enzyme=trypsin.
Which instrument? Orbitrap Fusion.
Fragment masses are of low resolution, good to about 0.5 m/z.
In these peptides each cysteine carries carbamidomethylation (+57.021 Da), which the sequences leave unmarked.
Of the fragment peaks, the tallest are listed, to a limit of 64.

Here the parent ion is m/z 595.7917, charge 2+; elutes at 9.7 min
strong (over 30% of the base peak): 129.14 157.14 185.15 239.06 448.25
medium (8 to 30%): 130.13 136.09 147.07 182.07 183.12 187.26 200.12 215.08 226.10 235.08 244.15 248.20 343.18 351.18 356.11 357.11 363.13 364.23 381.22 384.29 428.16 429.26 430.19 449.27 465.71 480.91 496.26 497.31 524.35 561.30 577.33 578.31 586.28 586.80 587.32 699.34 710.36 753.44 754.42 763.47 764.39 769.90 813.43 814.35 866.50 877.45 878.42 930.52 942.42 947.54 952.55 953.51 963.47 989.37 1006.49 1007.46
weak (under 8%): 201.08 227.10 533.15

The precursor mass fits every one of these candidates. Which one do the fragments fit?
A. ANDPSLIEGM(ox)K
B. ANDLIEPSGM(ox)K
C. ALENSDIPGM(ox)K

Answer: C

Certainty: 99%
Annotation: 129.14: y1-H2O, 147.07: y1, 157.14: a2, 185.15: b2, 351.18: y3, 428.16: b4, 448.25: y4, 449.27: y4 13C, 561.30: y5, 586.80: parent-H2O^2, 763.47: y7, 877.45: y8, 878.42: y8 13C, 1006.49: y9, 1007.46: y9 13C